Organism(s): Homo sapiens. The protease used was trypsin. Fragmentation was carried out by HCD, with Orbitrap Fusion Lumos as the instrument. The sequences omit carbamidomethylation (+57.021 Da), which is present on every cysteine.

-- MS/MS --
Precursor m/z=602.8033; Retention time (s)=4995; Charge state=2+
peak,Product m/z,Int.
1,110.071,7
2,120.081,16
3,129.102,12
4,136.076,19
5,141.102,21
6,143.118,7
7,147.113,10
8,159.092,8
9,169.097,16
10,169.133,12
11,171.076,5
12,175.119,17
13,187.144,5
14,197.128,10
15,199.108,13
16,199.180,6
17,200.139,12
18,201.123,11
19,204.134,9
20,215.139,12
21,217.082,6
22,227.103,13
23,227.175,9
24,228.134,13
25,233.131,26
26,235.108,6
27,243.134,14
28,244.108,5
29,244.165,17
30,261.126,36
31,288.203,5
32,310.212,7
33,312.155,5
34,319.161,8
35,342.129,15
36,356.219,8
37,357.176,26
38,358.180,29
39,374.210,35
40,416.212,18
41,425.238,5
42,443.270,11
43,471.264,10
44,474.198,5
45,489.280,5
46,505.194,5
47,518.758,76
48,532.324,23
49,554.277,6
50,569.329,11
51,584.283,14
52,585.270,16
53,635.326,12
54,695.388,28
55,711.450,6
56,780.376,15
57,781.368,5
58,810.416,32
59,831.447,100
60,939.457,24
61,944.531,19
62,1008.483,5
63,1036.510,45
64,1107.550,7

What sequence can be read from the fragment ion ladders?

For the precursor at m/z 602.8033 in charge state 2+, the neutral mass is 1203.592 Da.

y series, reading in from the C-terminus, initial value water plus a proton (19.018):
y1 175.119: +156.101 = R
y? 532.324: +357.205 = residues not identified by this step
y? 695.388: +163.064 = Y
y? 810.416: +115.028 = D
y? 939.457: +129.041 = E
y? 1036.510: +97.053 = P
y? 1107.550: +71.040 = A
Between the last y ion and the whole peptide (MH+): 97.05 = P

Reading, N- to C-terminus: PAPEDY(357.205 Da)R (unresolved stretches are given as masses).

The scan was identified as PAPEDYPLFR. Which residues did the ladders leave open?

Gap 357.205 -> PLF (357.205)
Whole peptide: calculated 1203.592 Da, measured 1203.592.

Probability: 0.99
Peak annotations: 175.119 y1 +R, 532.324 y4 +PLF, 695.388 y5 +Y, 810.416 y6 +D, 939.457 y7 +E, 1036.510 y8 +P, 518.758 y8 2+, 1107.550 y9 +A, 554.277 y9 2+, 169.097 b2 +PA, 141.102 a2, 342.129 internal-PED, 374.210 internal-YPL, 505.194 internal-PEDY, 120.081 imm F, 136.076 imm Y